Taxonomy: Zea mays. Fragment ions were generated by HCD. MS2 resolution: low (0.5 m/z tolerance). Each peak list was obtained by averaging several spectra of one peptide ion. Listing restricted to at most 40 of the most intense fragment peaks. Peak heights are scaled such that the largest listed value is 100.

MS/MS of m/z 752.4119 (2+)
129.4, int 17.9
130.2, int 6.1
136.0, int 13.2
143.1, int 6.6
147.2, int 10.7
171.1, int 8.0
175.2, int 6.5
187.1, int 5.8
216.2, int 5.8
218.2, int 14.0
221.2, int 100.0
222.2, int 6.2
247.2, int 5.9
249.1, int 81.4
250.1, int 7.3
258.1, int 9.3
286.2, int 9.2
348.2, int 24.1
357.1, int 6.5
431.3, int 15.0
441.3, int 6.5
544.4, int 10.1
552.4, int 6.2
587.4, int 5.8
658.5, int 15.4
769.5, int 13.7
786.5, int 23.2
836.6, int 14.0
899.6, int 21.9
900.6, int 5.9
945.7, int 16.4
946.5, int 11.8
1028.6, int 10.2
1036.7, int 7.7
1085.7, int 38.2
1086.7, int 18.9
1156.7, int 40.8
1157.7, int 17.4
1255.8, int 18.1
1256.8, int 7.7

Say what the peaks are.
147.2 y1, 218.2 y2, 431.3 y4, 544.4 y5, 658.5 y6, 786.5 y7, 899.6 y8, 1028.6 y9, 1085.7 y10, 1156.7 y11, 1255.8 y12, 249.1 b2, 348.2 b3, 769.5 y7-NH3, 587.4 b6-H2O, 221.2 a2, 900.6 y8 isotope, 1086.7 y10 isotope, 1157.7 y11 isotope, 1256.8 y12 isotope

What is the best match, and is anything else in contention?
TFVAGEIQNLNVAK
Probability: 99%

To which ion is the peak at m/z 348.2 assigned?
Ion: b3. m/z: 348.2. Corresponds to the first 3 residues (TFV), charge 1+.

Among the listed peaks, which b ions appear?
b2 and b3.

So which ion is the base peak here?
m/z 221.2 = a2; the first 2 residues (TF), charge 1+, minus CO.

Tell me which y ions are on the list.
y1, y2, y4, y5, y6, y7, y8, y9, y10, y11 and y12.